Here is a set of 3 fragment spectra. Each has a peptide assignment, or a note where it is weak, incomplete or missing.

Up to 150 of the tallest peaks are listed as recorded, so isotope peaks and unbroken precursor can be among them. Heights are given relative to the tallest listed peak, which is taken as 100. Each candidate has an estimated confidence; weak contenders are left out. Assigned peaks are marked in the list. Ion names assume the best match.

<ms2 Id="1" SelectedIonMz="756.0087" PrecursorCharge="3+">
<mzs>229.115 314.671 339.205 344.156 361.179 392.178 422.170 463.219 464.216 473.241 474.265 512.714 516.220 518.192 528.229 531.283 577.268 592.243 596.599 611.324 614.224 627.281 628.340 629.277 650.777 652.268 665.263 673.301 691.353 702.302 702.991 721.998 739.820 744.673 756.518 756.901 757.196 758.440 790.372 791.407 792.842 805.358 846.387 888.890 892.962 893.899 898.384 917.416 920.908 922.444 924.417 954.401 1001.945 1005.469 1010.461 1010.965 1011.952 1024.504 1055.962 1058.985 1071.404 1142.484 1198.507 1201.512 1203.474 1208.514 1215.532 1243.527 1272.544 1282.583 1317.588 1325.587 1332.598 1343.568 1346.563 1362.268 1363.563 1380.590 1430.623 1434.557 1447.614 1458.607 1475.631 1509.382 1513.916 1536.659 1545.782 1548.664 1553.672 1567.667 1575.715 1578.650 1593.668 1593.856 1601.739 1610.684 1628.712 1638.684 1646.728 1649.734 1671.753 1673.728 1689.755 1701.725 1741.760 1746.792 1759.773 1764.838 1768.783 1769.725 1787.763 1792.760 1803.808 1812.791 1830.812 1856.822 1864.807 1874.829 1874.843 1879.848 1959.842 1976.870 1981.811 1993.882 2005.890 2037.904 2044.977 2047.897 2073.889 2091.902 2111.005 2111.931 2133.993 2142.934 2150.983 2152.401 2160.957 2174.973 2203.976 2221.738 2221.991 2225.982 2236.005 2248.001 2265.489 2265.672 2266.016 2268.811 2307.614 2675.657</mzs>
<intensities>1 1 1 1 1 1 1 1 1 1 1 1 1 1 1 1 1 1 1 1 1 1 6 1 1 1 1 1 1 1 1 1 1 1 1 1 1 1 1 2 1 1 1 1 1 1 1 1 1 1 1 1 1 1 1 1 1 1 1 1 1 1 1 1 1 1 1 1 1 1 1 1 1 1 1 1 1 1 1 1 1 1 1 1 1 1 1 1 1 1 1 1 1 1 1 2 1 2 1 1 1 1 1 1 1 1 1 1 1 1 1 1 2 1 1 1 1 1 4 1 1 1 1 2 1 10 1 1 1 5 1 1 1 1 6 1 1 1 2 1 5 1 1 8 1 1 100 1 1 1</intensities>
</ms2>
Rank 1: unknown
Measured neutral mass: 2265.004 Da

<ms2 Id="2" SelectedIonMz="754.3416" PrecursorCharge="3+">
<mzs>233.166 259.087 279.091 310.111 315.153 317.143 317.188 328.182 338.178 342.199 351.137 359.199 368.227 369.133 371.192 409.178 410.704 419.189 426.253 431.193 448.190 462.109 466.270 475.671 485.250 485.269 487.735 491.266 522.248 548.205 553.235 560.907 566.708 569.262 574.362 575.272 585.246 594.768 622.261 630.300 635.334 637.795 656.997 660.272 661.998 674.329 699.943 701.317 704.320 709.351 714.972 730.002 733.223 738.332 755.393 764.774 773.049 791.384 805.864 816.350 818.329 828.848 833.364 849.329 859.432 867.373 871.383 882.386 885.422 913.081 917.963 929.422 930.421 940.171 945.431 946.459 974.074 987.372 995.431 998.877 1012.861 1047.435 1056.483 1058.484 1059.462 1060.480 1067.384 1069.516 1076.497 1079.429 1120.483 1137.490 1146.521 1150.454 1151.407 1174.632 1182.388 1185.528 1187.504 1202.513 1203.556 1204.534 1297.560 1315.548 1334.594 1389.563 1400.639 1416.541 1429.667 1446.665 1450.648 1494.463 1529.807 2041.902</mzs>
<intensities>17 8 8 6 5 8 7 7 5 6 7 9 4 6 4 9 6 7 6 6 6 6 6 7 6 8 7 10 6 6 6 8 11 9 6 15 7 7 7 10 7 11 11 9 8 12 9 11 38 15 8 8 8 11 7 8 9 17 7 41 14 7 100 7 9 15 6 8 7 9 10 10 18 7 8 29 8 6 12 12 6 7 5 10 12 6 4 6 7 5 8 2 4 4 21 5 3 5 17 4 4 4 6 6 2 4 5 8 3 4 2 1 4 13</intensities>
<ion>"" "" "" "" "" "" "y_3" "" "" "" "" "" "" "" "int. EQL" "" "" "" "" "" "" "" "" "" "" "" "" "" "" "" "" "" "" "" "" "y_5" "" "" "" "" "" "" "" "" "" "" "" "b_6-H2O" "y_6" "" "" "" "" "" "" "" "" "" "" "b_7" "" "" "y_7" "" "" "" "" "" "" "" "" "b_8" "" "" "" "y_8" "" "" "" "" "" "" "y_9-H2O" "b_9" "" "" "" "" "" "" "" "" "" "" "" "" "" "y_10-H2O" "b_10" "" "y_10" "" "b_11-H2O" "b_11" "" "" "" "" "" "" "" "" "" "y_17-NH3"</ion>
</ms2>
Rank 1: MAQQM(+15.99)LD(-18.01)LEEQLEEEEAAR, 0.50; M(+15.99)AQQMLD(-18.01)LEEQLEEEEAAR, 0.25; M(+15.99)AQQMLDLEE(-18.01)QLEEEEAAR, 0.05
Measured neutral mass: 2260.003 Da

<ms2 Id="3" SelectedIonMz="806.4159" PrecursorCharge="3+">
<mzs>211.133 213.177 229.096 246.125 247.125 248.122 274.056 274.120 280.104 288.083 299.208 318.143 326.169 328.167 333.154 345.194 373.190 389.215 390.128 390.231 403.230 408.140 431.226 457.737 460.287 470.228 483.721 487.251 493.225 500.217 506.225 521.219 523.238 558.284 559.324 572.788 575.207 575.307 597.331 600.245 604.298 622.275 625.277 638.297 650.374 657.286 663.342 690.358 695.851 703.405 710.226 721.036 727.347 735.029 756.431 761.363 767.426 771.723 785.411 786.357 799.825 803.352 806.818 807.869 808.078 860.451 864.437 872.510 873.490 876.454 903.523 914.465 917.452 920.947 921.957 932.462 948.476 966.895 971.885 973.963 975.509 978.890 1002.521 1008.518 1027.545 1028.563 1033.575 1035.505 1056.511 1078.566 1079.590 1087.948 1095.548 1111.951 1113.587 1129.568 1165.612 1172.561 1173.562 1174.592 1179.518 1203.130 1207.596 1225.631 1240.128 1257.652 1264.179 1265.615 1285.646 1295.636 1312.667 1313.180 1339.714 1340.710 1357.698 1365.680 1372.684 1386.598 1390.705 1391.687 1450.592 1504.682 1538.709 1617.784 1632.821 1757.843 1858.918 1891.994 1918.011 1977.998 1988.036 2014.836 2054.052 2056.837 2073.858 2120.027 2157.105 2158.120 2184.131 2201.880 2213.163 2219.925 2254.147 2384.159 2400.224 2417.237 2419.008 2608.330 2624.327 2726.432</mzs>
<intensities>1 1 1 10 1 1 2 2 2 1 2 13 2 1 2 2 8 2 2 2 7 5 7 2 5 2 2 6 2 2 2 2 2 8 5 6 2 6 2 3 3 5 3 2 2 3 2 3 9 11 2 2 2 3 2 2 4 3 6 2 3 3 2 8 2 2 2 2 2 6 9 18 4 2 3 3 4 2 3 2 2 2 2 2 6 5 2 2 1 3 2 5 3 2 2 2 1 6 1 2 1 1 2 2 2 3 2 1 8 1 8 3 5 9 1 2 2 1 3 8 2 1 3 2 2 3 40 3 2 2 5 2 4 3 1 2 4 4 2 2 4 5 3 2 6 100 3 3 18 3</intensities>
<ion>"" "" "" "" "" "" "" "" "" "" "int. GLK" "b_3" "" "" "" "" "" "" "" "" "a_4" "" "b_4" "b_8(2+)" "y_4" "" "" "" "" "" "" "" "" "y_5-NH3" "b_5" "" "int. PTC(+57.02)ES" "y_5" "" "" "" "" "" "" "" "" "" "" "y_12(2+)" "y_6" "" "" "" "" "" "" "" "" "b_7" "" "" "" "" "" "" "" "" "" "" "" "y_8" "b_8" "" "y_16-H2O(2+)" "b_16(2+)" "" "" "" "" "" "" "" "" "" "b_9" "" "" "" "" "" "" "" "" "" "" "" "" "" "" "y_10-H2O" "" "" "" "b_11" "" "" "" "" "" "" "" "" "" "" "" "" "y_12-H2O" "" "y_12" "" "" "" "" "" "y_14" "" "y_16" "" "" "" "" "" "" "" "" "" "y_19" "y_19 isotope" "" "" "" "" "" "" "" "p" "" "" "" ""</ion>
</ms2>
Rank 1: (+26.02)-YAGLKPEELPTC(+57.02)ESLKDTIAR, 0.85
Mods: an acetaldehyde adduct on the N-terminus and carbamidomethylation on C12
Share of listed intensity explained: 44%
Species: Mus musculus
Measured neutral mass: 2416.226 Da

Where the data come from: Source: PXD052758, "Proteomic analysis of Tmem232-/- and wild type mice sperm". Organism: Mus musculus. The peptides result from digestion with trypsin. What were the spectra measured on? timsTOF Pro. Fragments with a clear isotope pattern were recalculated as singly charged ions.